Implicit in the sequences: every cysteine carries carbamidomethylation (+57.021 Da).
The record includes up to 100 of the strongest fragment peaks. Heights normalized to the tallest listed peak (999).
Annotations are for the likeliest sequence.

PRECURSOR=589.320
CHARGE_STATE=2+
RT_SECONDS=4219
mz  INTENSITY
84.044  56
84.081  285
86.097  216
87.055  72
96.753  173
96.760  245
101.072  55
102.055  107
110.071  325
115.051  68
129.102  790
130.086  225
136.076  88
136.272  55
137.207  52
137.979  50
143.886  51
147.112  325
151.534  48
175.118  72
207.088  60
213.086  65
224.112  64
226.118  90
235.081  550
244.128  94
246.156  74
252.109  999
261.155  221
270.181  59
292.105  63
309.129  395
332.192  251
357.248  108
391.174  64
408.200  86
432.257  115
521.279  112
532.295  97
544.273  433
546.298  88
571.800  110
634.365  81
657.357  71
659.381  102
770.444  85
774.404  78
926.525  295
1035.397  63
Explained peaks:
ion	m/z
y1	147.112
y2	261.155
y3	332.192
y5	544.273
y6	657.357
y7	770.444
y9	926.525
y10++	532.295
b2	252.109
b3	309.129
b4	408.200
b5	521.279
b6	634.365
y1-H2O	129.102
y1-NH3	130.086
y2-NH3	244.128
b2-NH3	235.081
b3-NH3	292.105
b4-NH3	391.174
a1	87.055
a2	224.112
int. PD	213.086
int. GVI	270.181
immonium K-NH3	84.081
immonium L/I	86.097
immonium H	110.071
Likeliest peptide: NHGVILPDANK
Conf.: firm
Runners-up: none
Modifications: none
Chemical formula: C51H84N16O16
Share of listed intensity explained: 76%
Bond coverage: 9 of 10
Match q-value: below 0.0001
Source protein: methylmalonate-semialdehyde dehydrogenase (CoA acylating) (TRIADDRAFT_36962, B3RL88)
Location: 261-271
Measured neutral mass: 1176.625 Da

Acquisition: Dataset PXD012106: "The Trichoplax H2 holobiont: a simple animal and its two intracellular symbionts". The sample originates from Trichoplax sp. H2. Protease: trypsin. Spectra were recorded on Q Exactive using HCD fragmentation.